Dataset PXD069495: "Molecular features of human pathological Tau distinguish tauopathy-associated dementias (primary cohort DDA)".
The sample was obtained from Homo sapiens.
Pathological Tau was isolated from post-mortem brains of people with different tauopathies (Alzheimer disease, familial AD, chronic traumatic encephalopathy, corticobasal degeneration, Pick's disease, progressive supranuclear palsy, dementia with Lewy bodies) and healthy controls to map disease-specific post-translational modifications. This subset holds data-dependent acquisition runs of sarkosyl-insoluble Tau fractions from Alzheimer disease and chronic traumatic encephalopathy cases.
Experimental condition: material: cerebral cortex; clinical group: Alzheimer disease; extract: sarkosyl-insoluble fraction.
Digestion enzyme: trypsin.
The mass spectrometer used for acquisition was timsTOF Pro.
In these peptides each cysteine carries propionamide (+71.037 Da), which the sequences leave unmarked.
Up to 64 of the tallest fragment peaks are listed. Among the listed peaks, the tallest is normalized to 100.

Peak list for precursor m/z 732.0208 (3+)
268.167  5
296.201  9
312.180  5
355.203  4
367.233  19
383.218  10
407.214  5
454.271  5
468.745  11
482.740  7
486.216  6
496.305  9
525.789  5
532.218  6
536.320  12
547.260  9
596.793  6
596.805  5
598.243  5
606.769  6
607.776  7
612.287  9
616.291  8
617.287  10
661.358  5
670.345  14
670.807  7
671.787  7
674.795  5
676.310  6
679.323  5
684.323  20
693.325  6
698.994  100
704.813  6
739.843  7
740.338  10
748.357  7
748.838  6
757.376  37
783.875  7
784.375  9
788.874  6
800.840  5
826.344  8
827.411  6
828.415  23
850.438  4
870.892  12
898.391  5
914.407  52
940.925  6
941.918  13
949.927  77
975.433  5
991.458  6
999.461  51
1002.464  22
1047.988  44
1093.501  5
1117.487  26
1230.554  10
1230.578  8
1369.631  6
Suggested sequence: VPVASCAQHLDCASCLAHR 99%
Modified residues: only the fixed ones | Elemental formula: C90H148N30O28S3 | Monoisotopic mass: 2193.0241 Da | Error: +7.5 ppm | Matched intensity: 74% | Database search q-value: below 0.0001 | Protein's organism: Homo sapiens | Measured neutral mass: 2193.041 Da | Stretches of unproven order: H18-R19
Annotated peaks: 268.167: internal-PVA, 296.201: b3, 312.180: y2, 367.233: b4, 383.218: y3, 454.271: b5, 482.740: b9^2, 496.305: y4, 596.793: b11^2, 670.345: y5, 684.323: y11^2, 698.994: y18^3, 739.843: y12-NH3^2, 740.338: y6-NH3, 748.357: y12^2, 757.376: y6, 783.875: y13^2, 784.375: y13^2 13C, 827.411: b8, 828.415: y7, 870.892: y14^2, 914.407: y15^2, 940.925: y16-H2O^2, 941.918: b17^2, 949.927: y16^2, 999.461: y17^2, 1002.464: y8, 1047.988: y18^2, 1117.487: y9, 1230.578: y10